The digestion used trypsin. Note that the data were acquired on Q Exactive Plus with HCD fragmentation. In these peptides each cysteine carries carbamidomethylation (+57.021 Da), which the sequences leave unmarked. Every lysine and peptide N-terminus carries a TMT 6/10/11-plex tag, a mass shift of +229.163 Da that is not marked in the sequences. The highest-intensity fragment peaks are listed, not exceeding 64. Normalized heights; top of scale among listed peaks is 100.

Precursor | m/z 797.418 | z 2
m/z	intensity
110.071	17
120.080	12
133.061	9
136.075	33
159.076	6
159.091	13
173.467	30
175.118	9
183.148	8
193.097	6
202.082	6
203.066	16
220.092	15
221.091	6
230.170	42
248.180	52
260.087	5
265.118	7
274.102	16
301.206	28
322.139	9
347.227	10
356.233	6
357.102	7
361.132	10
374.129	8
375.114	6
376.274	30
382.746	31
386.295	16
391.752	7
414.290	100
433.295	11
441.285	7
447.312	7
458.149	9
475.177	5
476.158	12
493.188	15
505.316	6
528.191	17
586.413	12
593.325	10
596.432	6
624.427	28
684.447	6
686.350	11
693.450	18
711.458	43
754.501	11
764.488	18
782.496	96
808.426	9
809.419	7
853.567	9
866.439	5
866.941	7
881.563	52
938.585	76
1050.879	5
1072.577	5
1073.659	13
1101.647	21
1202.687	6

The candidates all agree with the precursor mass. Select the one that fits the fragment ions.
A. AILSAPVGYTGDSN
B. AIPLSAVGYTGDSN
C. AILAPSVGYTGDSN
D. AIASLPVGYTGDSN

B, that is, AIPLSAVGYTGDSN. Count of matched b and y ions: 10 for A, 12 for B, 10 for C and 10 for D.

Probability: 0.99
Fragment assignments: y1 at 133.061, imm(Y) at 136.075, internal SA at 159.076, internal GY-CO at 193.097, y2-H2O at 202.082, y2-NH3 at 203.066, y2 at 220.092, internal GY at 221.091, intact tag at 230.170, internal GDS at 260.087, internal YT at 265.118, internal TGD at 274.102, b1 at 301.206, internal GYT at 322.139, internal TGDS at 361.132, y4-H2O at 374.129, y4-NH3 at 375.114, a2 at 386.295, b2 at 414.290, y5-H2O at 475.177, y5-NH3 at 476.158, y5 at 493.188, a4 at 596.432, b4 at 624.427, b5-H2O at 693.450, b5 at 711.458, a6 at 754.501, b6-H2O at 764.488, b6 at 782.496, a7 at 853.567, b7 at 881.563, b8 at 938.585, a9 at 1073.659, b9 at 1101.647, b10 at 1202.687